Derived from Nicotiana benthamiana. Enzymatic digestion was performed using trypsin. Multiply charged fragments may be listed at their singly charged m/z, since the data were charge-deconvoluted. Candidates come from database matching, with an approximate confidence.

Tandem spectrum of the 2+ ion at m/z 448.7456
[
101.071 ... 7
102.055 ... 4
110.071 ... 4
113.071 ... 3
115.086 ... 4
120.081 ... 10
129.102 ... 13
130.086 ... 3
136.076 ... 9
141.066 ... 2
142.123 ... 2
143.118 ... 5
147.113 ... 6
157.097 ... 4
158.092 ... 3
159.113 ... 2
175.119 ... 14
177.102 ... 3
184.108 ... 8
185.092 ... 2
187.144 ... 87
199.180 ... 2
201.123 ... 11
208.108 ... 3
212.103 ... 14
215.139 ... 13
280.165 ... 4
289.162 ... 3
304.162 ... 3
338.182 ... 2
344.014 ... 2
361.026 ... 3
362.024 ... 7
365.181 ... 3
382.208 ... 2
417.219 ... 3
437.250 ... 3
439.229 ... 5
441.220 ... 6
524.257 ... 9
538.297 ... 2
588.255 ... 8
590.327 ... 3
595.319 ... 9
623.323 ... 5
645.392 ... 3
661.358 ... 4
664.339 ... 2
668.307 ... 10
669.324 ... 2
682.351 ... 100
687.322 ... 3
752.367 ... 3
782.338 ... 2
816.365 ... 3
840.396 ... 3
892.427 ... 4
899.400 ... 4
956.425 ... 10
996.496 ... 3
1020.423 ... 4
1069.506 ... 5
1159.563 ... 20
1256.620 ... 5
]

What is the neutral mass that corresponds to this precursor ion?
From (m/z − 1.00728) × 2 we get 895.477 Da.

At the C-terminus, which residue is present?
R, arginine.

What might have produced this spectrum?
TISGVTYR
Posterior probability: 0.99
Runners-up: -

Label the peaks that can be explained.
internal GV-CO: 129.10
immonium Y: 136.08
internal GV: 157.10
y1-NH3: 158.09
y1: 175.12
a2: 187.14
internal IS: 201.12
b2: 215.14
y2: 338.18
y3: 439.23
y4: 538.30
y5: 595.32
y6-H2O: 664.34
y6: 682.35

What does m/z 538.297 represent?
That peak, m/z 538.297, is y4: the last 4 residues (VTYR), charge 1+.